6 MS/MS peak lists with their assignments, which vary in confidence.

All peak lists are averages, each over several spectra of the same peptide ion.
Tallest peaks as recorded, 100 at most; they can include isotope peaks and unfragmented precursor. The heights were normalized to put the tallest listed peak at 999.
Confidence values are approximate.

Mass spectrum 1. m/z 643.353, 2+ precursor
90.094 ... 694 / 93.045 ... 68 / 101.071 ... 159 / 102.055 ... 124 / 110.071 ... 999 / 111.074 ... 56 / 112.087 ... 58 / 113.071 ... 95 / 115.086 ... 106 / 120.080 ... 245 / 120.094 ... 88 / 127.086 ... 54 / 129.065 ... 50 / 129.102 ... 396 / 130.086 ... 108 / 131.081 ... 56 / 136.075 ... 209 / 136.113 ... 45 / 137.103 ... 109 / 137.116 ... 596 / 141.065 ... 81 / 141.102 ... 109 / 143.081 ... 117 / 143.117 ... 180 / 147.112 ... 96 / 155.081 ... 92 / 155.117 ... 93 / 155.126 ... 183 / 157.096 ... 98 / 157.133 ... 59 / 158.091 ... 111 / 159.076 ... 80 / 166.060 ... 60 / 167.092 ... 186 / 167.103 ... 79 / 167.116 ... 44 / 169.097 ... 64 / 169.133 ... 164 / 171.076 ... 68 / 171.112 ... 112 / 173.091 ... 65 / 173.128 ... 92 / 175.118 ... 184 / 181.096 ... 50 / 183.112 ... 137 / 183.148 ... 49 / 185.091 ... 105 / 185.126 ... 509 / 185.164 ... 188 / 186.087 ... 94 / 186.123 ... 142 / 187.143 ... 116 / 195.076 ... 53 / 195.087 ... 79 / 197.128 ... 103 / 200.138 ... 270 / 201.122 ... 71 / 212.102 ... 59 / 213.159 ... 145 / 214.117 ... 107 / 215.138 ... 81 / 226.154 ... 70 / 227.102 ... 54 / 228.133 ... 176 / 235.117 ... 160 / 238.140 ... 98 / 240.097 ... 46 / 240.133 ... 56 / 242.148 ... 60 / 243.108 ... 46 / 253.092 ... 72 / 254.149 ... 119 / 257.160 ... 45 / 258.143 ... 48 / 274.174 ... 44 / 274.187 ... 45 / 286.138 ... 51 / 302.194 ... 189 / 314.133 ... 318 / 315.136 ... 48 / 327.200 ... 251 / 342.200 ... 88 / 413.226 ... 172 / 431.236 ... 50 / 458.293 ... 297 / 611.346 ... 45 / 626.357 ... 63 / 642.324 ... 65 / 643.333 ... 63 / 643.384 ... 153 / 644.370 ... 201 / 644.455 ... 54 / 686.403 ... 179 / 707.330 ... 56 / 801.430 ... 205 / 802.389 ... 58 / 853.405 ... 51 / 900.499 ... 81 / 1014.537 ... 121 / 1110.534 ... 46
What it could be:
#1 GTINVDIDHK(+8)R(+10) [99%]
Monoisotopic mass: 1284.6905 Da
Labelled peaks: y1 185.126, y3 458.293, y5 686.403, y6 801.430, y7 900.499, y8 1014.537, b2 159.076, y1-H2O 167.116, b2-H2O 141.065, b3-H2O 254.149, a2 131.081, int INV 327.200, H immonium 110.071, H immonium isotope 111.074

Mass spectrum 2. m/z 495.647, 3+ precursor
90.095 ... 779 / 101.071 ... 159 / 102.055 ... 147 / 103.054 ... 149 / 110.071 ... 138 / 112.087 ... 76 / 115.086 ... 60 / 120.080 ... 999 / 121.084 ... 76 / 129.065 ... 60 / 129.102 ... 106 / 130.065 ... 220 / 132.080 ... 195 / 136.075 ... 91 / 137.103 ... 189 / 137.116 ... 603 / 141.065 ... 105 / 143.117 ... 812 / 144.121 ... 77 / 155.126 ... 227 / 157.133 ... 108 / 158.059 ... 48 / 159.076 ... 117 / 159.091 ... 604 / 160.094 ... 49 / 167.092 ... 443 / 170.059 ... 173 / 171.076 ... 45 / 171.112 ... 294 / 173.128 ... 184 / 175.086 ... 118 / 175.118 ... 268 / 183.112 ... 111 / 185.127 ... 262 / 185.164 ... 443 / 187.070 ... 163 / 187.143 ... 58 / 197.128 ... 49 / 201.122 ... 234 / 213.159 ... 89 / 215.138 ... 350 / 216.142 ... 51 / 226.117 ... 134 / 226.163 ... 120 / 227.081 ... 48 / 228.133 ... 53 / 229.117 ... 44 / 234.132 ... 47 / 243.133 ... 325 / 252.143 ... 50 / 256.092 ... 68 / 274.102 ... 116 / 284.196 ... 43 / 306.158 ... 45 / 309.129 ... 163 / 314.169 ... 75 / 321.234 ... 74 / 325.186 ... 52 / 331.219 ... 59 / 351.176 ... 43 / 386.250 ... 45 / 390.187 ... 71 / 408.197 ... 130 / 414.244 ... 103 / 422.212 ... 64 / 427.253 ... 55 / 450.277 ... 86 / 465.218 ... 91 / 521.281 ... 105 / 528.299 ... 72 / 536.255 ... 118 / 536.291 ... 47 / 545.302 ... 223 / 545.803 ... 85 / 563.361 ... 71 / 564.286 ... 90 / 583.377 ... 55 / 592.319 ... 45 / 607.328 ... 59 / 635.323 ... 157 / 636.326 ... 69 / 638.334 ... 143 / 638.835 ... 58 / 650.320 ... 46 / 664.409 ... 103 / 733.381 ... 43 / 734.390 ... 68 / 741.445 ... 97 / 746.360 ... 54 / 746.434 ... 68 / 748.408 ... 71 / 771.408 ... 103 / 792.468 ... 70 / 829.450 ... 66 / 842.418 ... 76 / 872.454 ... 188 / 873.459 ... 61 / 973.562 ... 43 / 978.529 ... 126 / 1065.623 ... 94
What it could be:
#1 LAVK(+8)PQVSALVSVR(+10) [90%]
Monoisotopic mass: 1483.9205 Da
Labelled peaks: y5 583.377, y7 741.445, y10 1065.623, b2 185.127, b3 284.196, a2 157.133, Q immonium 101.071

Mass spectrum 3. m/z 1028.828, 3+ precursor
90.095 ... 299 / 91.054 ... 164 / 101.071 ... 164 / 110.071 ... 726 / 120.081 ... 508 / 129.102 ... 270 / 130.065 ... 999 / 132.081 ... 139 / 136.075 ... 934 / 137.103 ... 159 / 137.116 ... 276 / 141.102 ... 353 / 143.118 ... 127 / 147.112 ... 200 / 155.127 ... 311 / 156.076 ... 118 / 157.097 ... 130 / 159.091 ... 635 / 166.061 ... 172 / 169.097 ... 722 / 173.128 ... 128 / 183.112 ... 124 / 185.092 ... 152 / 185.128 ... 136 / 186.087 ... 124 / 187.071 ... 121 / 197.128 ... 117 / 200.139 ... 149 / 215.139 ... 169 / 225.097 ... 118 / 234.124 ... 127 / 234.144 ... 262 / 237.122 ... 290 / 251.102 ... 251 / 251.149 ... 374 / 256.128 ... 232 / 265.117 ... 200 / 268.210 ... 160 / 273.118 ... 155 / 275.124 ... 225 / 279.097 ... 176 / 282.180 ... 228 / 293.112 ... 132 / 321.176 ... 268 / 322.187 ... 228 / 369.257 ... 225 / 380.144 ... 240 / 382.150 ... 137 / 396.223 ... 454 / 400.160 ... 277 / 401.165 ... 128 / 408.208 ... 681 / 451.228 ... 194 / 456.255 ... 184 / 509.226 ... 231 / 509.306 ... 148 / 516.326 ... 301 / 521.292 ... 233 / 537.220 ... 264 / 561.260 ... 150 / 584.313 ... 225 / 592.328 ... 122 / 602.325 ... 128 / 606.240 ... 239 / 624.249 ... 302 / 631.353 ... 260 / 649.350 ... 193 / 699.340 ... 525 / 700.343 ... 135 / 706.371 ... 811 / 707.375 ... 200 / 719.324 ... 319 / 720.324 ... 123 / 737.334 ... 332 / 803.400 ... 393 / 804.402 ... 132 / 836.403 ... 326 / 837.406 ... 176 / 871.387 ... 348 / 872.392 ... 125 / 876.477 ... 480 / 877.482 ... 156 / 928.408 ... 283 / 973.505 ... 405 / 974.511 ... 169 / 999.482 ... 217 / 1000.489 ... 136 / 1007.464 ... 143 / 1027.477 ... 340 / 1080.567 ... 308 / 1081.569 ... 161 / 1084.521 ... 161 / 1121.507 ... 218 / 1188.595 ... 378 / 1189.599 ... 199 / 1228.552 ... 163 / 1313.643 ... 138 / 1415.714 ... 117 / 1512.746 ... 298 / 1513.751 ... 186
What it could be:
#1 FDHHSIVGNNWSPALN(deam)ISQGLGDDFTLK(deam) [45%]
#2 FDHHSIVGNNWSPALNISQ(deam)GLGDDFTLK(deam) [40%]
Labelled peaks (best match): b3 400.160, b4 537.220, b5 624.249, b6 737.334, b7 836.403, b9 1007.464, b10 1121.507, b10++ 561.260, b3-H2O 382.150, b5-H2O 606.240, b6-H2O 719.324, a4 509.226, int SPA 256.128, int SQG 273.118, int PAL 282.180, int LGDD 401.165, Q immonium 101.071, H immonium 110.071, F immonium 120.081, W immonium 159.091, b6-H2O isotope 720.324, b7 isotope 837.406

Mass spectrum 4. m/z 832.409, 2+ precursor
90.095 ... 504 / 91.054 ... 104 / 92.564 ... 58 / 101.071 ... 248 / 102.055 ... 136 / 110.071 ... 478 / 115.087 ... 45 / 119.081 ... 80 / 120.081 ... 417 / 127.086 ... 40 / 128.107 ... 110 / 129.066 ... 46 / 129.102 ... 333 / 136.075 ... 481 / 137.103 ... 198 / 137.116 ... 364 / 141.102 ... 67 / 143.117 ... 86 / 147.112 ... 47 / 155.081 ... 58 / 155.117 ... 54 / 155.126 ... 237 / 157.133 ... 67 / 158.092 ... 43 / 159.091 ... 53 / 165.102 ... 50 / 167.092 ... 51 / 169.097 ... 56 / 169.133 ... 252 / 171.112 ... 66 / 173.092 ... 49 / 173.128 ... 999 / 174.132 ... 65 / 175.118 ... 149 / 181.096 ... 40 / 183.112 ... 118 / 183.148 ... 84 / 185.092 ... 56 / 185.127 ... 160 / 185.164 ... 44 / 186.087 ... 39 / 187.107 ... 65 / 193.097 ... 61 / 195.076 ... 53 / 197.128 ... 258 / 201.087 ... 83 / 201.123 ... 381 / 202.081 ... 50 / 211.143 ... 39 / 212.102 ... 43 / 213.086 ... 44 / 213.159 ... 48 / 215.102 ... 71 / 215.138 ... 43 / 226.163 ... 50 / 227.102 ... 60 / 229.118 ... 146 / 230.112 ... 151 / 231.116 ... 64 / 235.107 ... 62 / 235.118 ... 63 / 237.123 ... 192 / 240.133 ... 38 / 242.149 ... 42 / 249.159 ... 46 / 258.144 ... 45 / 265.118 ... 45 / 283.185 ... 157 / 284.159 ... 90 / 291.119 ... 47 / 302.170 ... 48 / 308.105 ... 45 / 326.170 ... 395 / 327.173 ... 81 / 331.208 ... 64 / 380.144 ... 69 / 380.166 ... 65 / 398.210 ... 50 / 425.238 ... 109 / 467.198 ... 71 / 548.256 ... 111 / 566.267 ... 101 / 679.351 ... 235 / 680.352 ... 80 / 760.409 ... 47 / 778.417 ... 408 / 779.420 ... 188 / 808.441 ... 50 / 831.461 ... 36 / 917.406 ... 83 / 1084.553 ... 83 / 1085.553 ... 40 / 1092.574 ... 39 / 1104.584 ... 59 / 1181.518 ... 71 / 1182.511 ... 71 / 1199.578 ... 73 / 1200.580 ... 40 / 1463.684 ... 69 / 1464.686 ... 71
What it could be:
#1 TVTYDFER(+10)LMDGAK(+8) [99%]
Monoisotopic mass: 1662.8042 Da
Labelled peaks: y1 155.126, y2 226.163, y3 283.185, y4 398.210, y7 808.441, y9 1084.553, y10 1199.578, y12 1463.684, b2 201.123, b3 302.170, y1-H2O 137.116, b2-H2O 183.112, b3-H2O 284.159, a2 173.128, int TYD 380.144, E immonium 102.055, F immonium 120.081, Y immonium 136.075, a2 isotope 174.132, y9 isotope 1085.553, y10 isotope 1200.580, y12 isotope 1464.686

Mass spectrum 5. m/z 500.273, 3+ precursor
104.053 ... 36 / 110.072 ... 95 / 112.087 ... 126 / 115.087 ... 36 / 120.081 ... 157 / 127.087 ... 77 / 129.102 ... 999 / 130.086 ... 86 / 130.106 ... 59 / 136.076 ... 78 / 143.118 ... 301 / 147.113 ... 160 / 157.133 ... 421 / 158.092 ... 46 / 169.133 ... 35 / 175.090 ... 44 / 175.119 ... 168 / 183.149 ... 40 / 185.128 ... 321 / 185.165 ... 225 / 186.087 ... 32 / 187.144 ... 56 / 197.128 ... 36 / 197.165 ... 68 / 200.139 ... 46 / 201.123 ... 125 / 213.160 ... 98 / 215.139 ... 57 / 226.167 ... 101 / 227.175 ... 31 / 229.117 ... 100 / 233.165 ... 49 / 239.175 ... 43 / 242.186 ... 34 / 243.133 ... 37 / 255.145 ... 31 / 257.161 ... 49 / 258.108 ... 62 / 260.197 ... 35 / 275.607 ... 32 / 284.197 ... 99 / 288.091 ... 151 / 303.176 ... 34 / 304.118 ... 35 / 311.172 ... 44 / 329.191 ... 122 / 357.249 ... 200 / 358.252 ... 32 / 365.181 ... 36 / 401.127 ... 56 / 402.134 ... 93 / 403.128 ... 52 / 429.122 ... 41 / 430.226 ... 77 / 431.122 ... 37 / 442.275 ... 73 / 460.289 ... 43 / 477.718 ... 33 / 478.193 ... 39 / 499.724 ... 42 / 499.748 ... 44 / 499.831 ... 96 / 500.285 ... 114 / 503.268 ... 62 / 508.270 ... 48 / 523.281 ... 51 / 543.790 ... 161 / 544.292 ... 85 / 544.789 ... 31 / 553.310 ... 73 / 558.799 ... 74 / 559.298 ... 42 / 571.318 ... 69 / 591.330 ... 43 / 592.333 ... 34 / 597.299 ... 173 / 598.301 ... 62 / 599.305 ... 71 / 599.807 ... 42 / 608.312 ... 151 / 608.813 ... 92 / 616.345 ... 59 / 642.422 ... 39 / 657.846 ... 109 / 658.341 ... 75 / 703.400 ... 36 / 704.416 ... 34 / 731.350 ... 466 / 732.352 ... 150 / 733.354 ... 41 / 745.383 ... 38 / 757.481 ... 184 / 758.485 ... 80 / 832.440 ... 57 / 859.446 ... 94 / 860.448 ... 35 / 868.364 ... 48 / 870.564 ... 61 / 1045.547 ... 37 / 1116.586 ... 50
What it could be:
#1 ALVEAGVKPC(cm)GLGAR [99%]
Monoisotopic mass: 1497.7973 Da
Labelled peaks: y1 175.119, y3 303.176, y7 731.350, y8 859.446, y8++ 430.226, y10++ 508.270, y11++ 543.790, y12++ 608.312, y13++ 657.846, b2 185.128, b3 284.197, y1-NH3 158.092, y12-H2O++ 599.305, a2 157.133, int EAG 258.108, R-NH3 immonium 112.087, y11++ isotope 544.292, y11++ 2nd isotope 544.789, y12-H2O++ isotope 599.807, y12++ isotope 608.813, y13++ isotope 658.341, y7 isotope 732.352, y7 2nd isotope 733.354, y8 isotope 860.448

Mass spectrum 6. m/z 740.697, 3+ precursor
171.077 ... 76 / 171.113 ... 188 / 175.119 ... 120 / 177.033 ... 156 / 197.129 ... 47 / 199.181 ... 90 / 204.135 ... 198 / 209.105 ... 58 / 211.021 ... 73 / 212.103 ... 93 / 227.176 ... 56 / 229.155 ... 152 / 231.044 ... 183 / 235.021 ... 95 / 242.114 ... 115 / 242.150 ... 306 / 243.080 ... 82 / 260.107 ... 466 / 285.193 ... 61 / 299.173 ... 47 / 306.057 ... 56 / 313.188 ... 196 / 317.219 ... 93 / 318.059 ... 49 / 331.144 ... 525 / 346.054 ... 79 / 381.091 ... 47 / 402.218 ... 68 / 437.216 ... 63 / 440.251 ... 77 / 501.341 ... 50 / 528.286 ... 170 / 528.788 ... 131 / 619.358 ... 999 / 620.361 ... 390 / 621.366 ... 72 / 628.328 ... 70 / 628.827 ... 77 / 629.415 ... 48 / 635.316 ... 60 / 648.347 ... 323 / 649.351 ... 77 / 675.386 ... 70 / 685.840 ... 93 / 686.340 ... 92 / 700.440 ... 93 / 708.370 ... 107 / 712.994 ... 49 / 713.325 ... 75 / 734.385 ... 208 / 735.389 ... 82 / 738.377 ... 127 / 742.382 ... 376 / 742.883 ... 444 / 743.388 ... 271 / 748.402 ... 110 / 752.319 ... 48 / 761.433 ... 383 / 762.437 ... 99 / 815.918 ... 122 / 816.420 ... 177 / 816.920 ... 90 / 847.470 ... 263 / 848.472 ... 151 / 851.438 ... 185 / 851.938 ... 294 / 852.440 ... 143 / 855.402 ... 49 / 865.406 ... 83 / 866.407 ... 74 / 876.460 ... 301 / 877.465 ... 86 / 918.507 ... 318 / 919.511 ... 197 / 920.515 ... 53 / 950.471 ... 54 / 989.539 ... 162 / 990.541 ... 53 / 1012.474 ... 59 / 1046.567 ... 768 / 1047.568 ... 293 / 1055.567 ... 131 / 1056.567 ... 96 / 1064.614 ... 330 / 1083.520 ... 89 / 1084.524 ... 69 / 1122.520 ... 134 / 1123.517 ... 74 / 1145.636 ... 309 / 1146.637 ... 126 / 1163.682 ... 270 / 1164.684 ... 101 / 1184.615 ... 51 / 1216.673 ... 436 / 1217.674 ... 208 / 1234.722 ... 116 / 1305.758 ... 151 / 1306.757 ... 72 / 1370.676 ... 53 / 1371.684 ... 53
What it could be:
#1 EGKTCAFIDAEHALDPIYAR [99%]
Monoisotopic mass: 2219.0681 Da
Labelled peaks: y1 175.119, y5 619.358, y6 734.385, y7 847.470, y8 918.507, y9 1055.567, y9++ 528.286, y10 1184.615, y11++ 628.328, y12 1370.676, y12++ 685.840, y13++ 742.382, y14++ 815.918, y15++ 851.438, int HALD 437.216, y9++ isotope 528.788, y5 isotope 620.361, y5 2nd isotope 621.366, y11++ isotope 628.827, y12++ isotope 686.340, y6 isotope 735.389, y13++ isotope 742.883, y13++ 2nd isotope 743.388, y14++ isotope 816.420, y14++ 2nd isotope 816.920, y7 isotope 848.472, y15++ isotope 851.938, y15++ 2nd isotope 852.440, y8 isotope 919.511, y8 2nd isotope 920.515, y9 isotope 1056.567, y12 isotope 1371.684

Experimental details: Derived from Escherichia coli. Fragmentation by HCD.